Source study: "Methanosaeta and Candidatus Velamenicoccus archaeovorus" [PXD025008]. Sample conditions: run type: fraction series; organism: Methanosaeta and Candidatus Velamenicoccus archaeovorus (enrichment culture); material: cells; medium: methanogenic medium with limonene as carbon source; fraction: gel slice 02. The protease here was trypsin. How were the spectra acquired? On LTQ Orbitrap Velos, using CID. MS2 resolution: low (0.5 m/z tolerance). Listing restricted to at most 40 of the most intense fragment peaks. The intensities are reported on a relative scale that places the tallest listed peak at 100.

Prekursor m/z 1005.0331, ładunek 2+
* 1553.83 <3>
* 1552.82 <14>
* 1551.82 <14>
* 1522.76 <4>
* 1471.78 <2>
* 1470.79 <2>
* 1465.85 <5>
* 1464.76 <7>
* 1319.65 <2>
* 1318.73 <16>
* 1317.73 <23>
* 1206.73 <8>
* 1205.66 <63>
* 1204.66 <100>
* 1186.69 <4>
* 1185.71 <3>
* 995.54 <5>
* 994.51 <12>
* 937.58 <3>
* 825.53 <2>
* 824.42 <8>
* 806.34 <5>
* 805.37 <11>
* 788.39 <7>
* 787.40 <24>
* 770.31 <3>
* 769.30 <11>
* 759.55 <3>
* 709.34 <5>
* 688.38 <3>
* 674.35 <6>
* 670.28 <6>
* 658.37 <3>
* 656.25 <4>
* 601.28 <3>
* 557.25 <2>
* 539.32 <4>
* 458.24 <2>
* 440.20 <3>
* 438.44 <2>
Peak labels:
y5 539.32
y7 709.34
y8 824.42
y9 937.58
y10 994.51
y12 1204.66
y13 1317.73
y14 1464.76
y15 1551.82
b5 458.24
b8 805.37
b12 1185.71
b15 1470.79
y12-H2O 1186.69
b5-H2O 440.20
b7-H2O 674.35
b8-H2O 787.40
y8 iso1 825.53
y10 iso1 995.54
y12 iso1 1205.66
y13 iso1 1318.73
y14 iso1 1465.85
b15 iso1 1471.78
y15 iso1 1552.82
Ranked matches:
#1 AGETVSFLPIGIDGITGFSK [99%]
Modifications: none; Molecular formula: C92H145N21O29; Calculated mass: 2008.0517 Da; Precursor error: -0.0 ppm; Bonds covered: 9 of 19; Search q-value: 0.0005; Precursor neutral mass: 2008.052 Da; Order not fixed by the main ion series: A1-V5, P9-I10, G14-I15, T16-K20